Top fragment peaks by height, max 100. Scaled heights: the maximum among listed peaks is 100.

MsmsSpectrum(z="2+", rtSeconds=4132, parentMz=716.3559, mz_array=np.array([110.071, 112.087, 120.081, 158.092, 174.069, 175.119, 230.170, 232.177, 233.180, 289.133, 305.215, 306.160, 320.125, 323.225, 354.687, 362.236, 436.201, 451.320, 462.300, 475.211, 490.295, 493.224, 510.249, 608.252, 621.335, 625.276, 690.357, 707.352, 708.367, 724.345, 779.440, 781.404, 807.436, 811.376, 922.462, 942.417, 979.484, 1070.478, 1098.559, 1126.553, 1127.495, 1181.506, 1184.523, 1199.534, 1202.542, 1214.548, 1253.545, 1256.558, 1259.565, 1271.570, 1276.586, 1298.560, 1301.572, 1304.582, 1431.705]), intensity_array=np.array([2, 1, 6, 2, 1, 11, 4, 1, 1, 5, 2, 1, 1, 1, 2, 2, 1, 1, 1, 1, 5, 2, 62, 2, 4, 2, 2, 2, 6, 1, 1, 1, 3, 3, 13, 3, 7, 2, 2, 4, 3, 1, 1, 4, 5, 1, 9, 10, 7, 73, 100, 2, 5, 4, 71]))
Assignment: (+304.21)-GQMSVDGFMR
Estimated probability: 0.99
Lower-ranked matches: none close
Chemical formula: C54[13C]7H99N15[15N]2O18S2; Matched intensity: 49%; Backbone bonds with an ion: 9 of 9; From protein: 1-phosphatidylinositol 4,5-bisphosphate phosphodiesterase beta-1 (Plcb1, P10687); Position in protein: 288-297; Protein's organism: Rattus norvegicus; Observed mass: 1430.697 Da
Fragment annotation: 175.119 y1; 306.160 y2; 510.249 y4; 625.276 y5; 724.345 y6; 811.376 y7; 942.417 y8; 1070.478 y9; 362.236 b1; 490.295 b2; 621.335 b3; 708.367 b4; 807.436 b5; 922.462 b6; 979.484 b7; 1126.553 b8; 158.092 y1-NH3; 289.133 y2-NH3; 436.201 y3-NH3; 493.224 y4-NH3; 608.252 y5-NH3; 690.357 b4-H2O; 462.300 a2; 779.440 a5; 1098.559 a8; 707.352 prec-H2O++; 1431.705 prec; 320.125 int DGF; 112.087 immonium R-NH3; 120.081 immonium F; 305.215 tag ion

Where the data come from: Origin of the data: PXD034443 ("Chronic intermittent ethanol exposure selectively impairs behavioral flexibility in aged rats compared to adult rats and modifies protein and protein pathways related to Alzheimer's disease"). The biological material was derived from Rattus norvegicus. Conditions of this sample: material: hippocampus; time: young adult (8 weeks old at start); tmt mix: ethanol gavage and water gavage rats; fraction: 2. Proteins were subjected to digestion with trypsin. Data acquired on Q Exactive HF.